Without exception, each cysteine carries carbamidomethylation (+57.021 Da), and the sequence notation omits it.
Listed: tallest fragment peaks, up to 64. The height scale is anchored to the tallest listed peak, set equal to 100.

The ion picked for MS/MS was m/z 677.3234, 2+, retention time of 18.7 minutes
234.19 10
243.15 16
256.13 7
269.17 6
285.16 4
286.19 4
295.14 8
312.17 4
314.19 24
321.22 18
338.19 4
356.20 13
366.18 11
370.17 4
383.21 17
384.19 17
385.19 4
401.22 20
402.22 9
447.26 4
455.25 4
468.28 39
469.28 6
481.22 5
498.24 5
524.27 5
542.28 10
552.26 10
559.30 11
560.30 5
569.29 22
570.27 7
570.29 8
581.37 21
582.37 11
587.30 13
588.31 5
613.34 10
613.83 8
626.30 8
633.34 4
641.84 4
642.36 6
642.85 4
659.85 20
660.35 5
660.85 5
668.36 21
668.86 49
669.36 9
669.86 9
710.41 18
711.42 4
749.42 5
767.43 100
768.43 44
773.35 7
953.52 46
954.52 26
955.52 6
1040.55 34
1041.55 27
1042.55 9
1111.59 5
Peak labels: y2 234.19; b3 243.15; a4 286.19; b4 314.19; y3 321.22; b5-H2O 383.21; b5 401.22; y4 468.28; y4 13C 469.28; a6 559.30; b6-H2O 569.29; y5 581.37; b6 587.30; b6 13C 588.31; y11 2+ 613.34; b7-H2O 626.30; y12 2+ 641.84; parent-H2O 2+ 668.36; y6 710.41; y6 13C 711.42; y7-H2O 749.42; y7 767.43; y7 13C 768.43; b8 773.35; y8 953.52; y8 13C 954.52; y9 1040.55; y9 13C 1041.55; y10 1111.59
Possible sequences:
- AGNASWGELFSSK, confident
Precursor error: -2.8 ppm
Explained intensity: 66%

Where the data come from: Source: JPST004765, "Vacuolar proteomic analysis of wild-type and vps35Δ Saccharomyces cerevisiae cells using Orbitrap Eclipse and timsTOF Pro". Sample origin: Saccharomyces cerevisiae. The sample: strain: BY4741; material: isolated vacuoles; genotype: wild type; time: stationary phase. Digestion protease: trypsin. Fragment masses are of low resolution, good to about 0.5 m/z.